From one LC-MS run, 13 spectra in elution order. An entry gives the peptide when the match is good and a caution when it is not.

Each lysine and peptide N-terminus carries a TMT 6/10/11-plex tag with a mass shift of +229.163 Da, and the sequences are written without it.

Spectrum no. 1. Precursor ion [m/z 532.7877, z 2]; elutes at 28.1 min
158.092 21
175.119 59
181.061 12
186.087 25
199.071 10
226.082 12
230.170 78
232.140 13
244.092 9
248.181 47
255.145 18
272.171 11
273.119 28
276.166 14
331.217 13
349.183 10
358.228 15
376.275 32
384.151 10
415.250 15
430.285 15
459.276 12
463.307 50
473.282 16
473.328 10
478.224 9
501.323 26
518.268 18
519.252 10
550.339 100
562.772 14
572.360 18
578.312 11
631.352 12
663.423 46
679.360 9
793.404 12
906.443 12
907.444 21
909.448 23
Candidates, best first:
1. NAYTNPR, probability 0.70
2. another sequence or form, probability 0.30
Fragment ions: tag ion at 230.17 | y1 at 175.12 | y1-17 at 158.09 | y2-17 at 255.15 | b2 at 415.25 | b5 at 793.40 | b3 at 578.31 | y2 at 272.17 | b4 at 679.36

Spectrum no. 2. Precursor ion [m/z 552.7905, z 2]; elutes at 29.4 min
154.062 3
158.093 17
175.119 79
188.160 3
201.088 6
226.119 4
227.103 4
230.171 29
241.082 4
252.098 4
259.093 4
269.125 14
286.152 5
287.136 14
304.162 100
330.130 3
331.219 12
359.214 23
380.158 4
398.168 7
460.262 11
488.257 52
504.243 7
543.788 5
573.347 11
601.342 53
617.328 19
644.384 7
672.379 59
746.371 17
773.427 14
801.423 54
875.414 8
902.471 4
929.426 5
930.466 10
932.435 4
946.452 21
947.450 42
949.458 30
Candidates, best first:
1. EELEAER, probability 0.40
2. EELAEER, probability 0.15
3. another sequence or form, probability 0.45
These differ by one swap of neighbours.
Fragment ions (top candidate): y2 at 304.16 | y1 at 175.12 | b5 at 801.42 | b3 at 601.34 | b2 at 488.26 | tag ion at 230.17 | b1 at 359.21 | y5 at 617.33 | y6 at 746.37 | y1-17 at 158.09 | a5 at 773.43 | y2-17 at 287.14 | a1 at 331.22 | a2 at 460.26 | a3 at 573.35 | b6 at 930.47 | y4 at 504.24 | int(EA) at 201.09 | p-18^2 at 543.79 | y2-18 at 286.15 | a6 at 902.47 | int(EAE) at 330.13

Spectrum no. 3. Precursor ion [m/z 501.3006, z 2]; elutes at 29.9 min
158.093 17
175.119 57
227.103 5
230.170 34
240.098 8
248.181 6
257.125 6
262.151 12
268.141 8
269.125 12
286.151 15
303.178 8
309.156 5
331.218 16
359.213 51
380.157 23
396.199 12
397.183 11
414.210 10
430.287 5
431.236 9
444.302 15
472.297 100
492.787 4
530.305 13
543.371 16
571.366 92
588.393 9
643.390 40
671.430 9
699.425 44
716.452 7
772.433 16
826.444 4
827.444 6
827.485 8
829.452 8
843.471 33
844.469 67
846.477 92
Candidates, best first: unassigned

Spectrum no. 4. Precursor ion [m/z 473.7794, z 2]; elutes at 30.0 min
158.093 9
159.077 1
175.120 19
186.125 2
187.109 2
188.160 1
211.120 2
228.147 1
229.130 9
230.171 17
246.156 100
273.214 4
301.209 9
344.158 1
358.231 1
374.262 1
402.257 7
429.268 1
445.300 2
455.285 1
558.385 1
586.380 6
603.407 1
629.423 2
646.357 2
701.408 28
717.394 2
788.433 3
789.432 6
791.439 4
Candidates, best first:
1. ATALDAR, probability 0.50
2. ATAIDAR, probability 0.30
3. another sequence or form, probability 0.20
The sequence fits with Ile and with Leu.
Fragment ions (top candidate): y2 at 246.16 | b5 at 701.41 | y1 at 175.12 | tag ion at 230.17 | b1 at 301.21 | y2-17 at 229.13 | y1-17 at 158.09 | b2 at 402.26 | b4 at 586.38 | a1 at 273.21 | a3 at 445.30 | y6 at 646.36 | a2 at 374.26 | y2-18 at 228.15 | y3-17 at 344.16 | b3-18 at 455.29 | a4 at 558.39

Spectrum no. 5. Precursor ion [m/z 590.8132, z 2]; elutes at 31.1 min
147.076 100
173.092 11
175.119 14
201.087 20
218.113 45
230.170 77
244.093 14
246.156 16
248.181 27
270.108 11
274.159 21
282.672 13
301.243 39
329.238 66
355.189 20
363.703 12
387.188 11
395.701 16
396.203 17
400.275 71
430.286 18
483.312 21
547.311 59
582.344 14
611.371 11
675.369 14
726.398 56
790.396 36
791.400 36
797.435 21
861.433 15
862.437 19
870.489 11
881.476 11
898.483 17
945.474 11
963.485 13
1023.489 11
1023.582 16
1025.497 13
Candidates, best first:
1. LYNEGEAR, probability 0.40
2. another sequence or form, probability 0.60
Fragment ions: tag ion at 230.17 | y2 at 246.16 | y1 at 175.12

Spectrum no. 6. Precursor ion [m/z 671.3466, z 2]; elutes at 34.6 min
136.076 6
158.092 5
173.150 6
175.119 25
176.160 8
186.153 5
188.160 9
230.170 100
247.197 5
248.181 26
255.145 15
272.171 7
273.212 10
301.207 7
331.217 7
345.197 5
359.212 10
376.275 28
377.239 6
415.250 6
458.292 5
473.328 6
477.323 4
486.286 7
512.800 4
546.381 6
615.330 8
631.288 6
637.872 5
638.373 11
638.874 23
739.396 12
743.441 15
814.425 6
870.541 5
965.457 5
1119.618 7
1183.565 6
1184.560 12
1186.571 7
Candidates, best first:
1. FFSQHYQR, probability 0.55
2. another sequence or form, probability 0.45
Fragment ions: tag ion at 230.17 | y1 at 175.12 | b4 at 739.40 | Y immonium at 136.08 | b1 at 377.24 | y7 at 965.46 | y1-17 at 158.09

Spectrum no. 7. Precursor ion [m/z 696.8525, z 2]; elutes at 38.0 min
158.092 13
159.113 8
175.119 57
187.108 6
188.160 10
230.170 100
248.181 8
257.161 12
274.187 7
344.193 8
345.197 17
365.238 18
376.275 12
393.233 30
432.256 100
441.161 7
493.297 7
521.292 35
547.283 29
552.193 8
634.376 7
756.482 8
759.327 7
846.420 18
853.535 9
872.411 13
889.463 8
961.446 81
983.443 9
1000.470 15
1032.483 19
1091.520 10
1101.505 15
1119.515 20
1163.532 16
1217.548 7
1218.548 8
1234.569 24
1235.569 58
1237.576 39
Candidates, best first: unidentified

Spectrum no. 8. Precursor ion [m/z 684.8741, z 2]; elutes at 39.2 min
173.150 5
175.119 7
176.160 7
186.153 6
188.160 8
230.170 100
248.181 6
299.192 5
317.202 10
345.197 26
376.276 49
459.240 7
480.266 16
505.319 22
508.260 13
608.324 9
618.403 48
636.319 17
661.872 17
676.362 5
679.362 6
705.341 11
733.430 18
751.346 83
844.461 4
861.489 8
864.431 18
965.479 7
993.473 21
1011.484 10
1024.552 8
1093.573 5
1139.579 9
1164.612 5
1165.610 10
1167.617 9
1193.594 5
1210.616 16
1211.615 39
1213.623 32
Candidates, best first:
1. DNEYLEK, probability 0.60
2. another sequence or form, probability 0.40
Fragment ions: tag ion at 230.17 | b4 at 751.35 | y1 at 376.28 | y3 at 618.40 | b1 at 345.20 | y2 at 505.32 | b6 at 993.47 | b5 at 864.43 | a1 at 317.20 | y6 at 1024.55 | a6 at 965.48 | b2 at 459.24 | p-17^2 at 676.36

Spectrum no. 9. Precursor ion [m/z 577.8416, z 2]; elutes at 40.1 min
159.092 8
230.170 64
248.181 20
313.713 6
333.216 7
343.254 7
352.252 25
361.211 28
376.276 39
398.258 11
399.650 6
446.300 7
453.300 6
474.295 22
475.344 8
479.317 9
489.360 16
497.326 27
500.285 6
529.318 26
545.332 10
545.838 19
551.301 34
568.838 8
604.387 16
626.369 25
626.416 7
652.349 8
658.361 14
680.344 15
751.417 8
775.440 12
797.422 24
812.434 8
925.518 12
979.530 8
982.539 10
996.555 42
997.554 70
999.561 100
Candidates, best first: no peptide assigned

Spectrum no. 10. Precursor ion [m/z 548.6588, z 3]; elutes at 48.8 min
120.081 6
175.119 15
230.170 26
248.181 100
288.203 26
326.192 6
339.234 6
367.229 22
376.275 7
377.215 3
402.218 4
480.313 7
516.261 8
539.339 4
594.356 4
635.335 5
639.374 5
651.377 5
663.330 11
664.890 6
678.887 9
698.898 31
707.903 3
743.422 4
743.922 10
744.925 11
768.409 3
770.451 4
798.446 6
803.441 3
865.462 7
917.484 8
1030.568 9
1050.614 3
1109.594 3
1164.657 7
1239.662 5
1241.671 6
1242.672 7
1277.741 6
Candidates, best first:
1. NLHGFRNISK, probability 0.35
2. another sequence or form, probability 0.65
Fragment ions: tag ion at 230.17 | y1 at 376.28 | b8-17 at 1164.66 | b4^2 at 326.19 | b5 at 798.45 | F immonium at 120.08 | b4 at 651.38 | b3 at 594.36 | a5 at 770.45

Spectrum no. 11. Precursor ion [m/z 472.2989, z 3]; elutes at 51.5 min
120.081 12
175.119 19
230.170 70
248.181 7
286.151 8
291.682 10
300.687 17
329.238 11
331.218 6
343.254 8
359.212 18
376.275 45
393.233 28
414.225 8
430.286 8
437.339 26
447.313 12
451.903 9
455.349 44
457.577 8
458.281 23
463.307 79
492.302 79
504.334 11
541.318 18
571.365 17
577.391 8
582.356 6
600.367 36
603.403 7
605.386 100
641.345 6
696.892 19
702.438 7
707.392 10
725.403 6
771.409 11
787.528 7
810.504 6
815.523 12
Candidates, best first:
1. YVIPIHSK, probability 0.98
Precursor mass error: -0.1 ppm
Fragment ions: b3 at 605.39 | y2 at 463.31 | b2 at 492.30 | tag ion at 230.17 | y1 at 376.28 | y3 at 600.37 | b1 at 393.23 | y3^2 at 300.69 | b5 at 815.52 | y3-18^2 at 291.68 | a3 at 577.39 | b4 at 702.44 | a5 at 787.53 | y5 at 810.50 | y3-18 at 582.36

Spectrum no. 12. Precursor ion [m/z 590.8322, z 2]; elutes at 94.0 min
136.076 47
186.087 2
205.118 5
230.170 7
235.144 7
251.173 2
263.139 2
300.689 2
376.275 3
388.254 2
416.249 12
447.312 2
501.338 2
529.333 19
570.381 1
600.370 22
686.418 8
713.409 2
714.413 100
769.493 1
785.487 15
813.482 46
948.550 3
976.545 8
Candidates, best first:
1. WIANVYVS, probability 0.85
2. another sequence or form, probability 0.15
Precursor mass error: +0.6 ppm
Fragment ions: b4 at 714.41 | Y immonium at 136.08 | b5 at 813.48 | b3 at 600.37 | b2 at 529.33 | a5 at 785.49 | b1 at 416.25 | b6 at 976.55 | a4 at 686.42 | tag ion at 230.17 | int(VY-28) at 235.14 | y2 at 205.12 | a6 at 948.55 | a1 at 388.25 | int(VY) at 263.14 | int(AN) at 186.09 | a2 at 501.34

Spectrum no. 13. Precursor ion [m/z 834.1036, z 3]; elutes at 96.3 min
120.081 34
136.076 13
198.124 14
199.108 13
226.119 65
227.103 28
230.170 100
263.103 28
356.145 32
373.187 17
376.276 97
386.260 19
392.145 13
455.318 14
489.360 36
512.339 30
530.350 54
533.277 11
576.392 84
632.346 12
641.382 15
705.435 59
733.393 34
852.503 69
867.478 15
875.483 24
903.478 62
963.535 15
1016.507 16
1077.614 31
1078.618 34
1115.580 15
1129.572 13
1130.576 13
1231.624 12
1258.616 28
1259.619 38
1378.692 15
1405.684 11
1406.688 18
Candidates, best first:
1. TSDVTPEGVYESVFTEPGK, probability 0.85
2. another sequence or form, probability 0.15
Precursor mass error: +4.1 ppm
Fragment ions: tag ion at 230.17 | y1 at 376.28 | y3 at 530.35 | b5 at 733.39 | F immonium at 120.08 | y3-18 at 512.34 | b8 at 1016.51 | b9 at 1115.58 | y4-18 at 641.38 | Y immonium at 136.08 | b4 at 632.35 | b3 at 533.28

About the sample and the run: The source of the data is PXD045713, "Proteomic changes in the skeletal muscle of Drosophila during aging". Species of origin: Drosophila melanogaster. Enzyme: trypsin. Measured on Orbitrap Fusion (HCD).